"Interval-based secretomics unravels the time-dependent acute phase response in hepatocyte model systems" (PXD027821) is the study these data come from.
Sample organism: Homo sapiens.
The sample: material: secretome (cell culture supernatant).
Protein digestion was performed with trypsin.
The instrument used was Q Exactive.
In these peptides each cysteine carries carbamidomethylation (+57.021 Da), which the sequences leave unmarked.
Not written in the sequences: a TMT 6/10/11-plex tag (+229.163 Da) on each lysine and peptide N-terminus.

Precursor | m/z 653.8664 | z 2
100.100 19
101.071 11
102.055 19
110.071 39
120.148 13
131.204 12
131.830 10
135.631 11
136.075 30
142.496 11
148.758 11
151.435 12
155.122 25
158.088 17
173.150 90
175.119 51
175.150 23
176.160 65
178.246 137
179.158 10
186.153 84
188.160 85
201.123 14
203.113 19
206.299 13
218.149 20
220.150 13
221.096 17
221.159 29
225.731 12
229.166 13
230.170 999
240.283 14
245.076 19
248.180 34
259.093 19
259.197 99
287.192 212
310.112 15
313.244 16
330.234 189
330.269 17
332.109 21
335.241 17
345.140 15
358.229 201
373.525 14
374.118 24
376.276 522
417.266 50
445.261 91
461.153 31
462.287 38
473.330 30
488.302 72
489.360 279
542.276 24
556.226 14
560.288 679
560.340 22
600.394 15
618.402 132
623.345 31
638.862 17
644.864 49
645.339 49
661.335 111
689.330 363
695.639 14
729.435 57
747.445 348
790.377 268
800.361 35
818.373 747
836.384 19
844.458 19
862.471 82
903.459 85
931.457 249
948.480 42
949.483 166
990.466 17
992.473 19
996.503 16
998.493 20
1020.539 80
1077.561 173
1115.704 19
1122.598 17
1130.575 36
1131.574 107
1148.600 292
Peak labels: [(376.276, "y1"), (489.360, "y2"), (618.402, "y3"), (747.445, "y4"), (862.471, "y5"), (1020.539, "y7"), (287.192, "b1"), (358.229, "b2"), (445.261, "b3"), (560.288, "b4"), (689.330, "b5"), (818.373, "b6"), (931.457, "b7"), (600.394, "y3-H2O"), (729.435, "y4-H2O"), (844.458, "y5-H2O"), (542.276, "b4-H2O"), (800.361, "b6-H2O"), (259.197, "a1"), (330.234, "a2"), (417.266, "a3"), (661.335, "a5"), (790.377, "a6"), (903.459, "a7"), (644.864, "precursor-H2O 2+"), (245.076, "internal DE"), (259.093, "internal EE"), (332.109, "internal SDE"), (374.118, "internal DEE"), (461.153, "internal SDEE"), (102.055, "E immonium"), (230.170, "cleaved tag")]
Call: GASDEEIK (confidence 0.99)
Formula: C50[13C]8H97N11[15N]2O20
Calculated monoisotopic mass: 1305.7182 Da
Error: +0.0 ppm
Explained intensity: 73%
Cleavages seen: 7 of 7
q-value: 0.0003
From protein: DnaJ homolog subfamily B member 1 (DNAJB1, P25685)
Protein positions: 14-21
Order not fixed by the main ion series: none